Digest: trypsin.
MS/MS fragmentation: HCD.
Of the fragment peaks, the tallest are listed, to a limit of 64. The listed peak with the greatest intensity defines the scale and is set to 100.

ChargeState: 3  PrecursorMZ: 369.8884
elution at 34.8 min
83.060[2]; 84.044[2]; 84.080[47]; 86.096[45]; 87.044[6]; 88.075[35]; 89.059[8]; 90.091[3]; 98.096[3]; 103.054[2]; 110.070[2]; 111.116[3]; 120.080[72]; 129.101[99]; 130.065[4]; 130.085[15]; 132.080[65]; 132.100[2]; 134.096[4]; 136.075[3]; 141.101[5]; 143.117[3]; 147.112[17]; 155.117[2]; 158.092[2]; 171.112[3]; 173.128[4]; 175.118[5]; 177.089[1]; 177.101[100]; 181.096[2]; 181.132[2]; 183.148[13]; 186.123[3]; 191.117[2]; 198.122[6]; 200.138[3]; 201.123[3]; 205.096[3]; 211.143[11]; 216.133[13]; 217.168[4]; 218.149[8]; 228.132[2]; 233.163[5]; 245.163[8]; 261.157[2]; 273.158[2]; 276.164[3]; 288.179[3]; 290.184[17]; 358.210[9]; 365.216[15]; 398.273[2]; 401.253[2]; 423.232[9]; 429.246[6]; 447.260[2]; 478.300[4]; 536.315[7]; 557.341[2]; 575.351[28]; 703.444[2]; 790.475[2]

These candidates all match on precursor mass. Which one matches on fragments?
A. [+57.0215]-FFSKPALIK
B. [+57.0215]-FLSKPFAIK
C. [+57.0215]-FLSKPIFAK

Answer C: [+57.0215]-FLSKPIFAK. Ion types: b and y; matched: 2 for A, 7 for B and 9 for C.

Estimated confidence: probable, 90%
Assignments: 84.080 K-NH3 immonium, 86.096 L/I immonium, 120.080 F immonium, 129.101 y1-H2O+, 130.085 y1-NH3+, 147.112 y1+, 177.101 a1+, 183.148 int(PI-CO), 198.122 int(SK-H2O), 200.138 y2-H2O+, 201.123 y2-NH3+, 205.096 b1+, 211.143 int(PI), 216.133 int(SK), 218.149 y2+, 233.163 int(IF-CO), 261.157 int(IF), 288.179 y5++, 290.184 a2+, 358.210 int(PIF), 365.216 y3+, 429.246 int(PIFA), 478.300 y4+, 575.351 y5+, 703.444 y6+, 790.475 y7+